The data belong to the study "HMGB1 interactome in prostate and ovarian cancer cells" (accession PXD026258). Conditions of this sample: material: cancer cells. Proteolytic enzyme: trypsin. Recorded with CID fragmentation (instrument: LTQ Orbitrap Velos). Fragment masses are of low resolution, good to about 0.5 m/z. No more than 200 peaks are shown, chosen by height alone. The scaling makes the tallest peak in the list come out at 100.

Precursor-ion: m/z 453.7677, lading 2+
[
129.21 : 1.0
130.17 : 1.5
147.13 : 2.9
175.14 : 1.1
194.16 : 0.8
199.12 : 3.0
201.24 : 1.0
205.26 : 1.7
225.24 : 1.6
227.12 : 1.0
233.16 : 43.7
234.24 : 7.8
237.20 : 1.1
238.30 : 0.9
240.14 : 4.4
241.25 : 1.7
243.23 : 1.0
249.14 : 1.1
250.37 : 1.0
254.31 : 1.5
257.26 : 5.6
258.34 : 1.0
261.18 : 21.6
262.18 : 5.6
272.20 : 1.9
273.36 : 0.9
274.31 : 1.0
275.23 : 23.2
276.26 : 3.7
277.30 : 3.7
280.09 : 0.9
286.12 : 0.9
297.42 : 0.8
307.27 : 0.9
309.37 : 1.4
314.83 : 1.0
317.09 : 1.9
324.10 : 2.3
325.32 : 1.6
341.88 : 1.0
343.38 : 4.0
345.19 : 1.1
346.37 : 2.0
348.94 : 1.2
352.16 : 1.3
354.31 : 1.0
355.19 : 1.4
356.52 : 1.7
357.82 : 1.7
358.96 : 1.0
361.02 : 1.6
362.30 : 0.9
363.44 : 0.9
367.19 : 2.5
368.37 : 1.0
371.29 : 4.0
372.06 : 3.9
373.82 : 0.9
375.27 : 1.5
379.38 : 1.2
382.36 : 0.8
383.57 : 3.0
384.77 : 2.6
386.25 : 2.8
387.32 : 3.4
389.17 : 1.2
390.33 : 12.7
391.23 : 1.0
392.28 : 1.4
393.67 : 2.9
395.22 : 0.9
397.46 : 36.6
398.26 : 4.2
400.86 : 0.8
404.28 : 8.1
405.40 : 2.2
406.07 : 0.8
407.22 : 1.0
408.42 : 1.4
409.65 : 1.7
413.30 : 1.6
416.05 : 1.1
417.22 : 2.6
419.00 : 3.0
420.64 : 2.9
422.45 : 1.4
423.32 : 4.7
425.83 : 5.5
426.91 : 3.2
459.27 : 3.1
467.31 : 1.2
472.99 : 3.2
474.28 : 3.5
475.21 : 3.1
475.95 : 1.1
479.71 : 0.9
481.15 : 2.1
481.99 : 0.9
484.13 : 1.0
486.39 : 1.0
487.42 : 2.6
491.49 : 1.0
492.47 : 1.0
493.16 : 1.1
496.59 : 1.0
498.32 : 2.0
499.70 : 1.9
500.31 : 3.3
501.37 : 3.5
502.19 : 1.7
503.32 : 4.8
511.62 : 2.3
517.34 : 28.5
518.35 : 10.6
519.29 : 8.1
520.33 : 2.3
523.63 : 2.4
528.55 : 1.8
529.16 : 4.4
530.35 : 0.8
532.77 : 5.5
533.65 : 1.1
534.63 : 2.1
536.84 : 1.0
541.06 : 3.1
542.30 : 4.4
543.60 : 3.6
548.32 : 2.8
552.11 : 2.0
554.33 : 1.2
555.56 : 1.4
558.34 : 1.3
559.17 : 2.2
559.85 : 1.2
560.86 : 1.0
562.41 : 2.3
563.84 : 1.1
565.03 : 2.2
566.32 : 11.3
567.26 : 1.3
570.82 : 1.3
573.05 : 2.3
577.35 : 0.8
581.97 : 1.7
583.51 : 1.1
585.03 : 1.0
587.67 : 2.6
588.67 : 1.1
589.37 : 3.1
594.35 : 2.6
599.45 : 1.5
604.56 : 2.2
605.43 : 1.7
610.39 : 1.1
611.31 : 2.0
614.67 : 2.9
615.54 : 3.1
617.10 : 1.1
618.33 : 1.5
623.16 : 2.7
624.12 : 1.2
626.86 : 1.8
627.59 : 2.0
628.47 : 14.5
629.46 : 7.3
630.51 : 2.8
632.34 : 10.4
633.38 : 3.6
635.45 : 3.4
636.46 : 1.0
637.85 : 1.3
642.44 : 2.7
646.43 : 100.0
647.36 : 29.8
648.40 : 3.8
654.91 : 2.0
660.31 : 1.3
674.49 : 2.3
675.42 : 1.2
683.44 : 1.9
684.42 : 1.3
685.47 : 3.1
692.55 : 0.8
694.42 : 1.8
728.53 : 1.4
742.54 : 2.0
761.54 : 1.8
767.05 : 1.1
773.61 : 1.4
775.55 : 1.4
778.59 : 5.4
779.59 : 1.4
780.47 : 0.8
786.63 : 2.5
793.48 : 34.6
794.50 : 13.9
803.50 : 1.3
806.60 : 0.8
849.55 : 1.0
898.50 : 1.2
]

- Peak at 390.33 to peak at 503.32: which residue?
  The separation is 112.99, consistent with leucine or isoleucine (L/I) at residue mass 113.08.

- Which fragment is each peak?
  y1 +K 147.13
y2 +K 275.23
y3 +E 404.28
y4 +L 517.34
y5 +E 646.43
y6 +F 793.48
y6^2+ 397.46
b2 +IF 261.18
b3 +E 390.33
b4 +L 503.32
b5 +E 632.34
y2-18 257.26
y3-18 386.25
y4-17 500.31
y5-18 628.47
a2 233.16
b3 13C 391.23
y3 13C 405.40
y4 13C 518.35
b5 13C 633.38
y5 13C 647.36
y6 13C 794.50

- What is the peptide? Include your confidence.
  IFELEKK 99%

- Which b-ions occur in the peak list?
  b2, b3, b4 and b5.

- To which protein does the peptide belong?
  Centrosomal protein of 55 kDa (CEP55, Q53EZ4), residues 202 to 208.

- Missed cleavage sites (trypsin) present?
  1; cleavage was missed after K6.

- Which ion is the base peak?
  At m/z 646.43: y5, corresponding to the last 5 residues (ELEKK), charge 1+.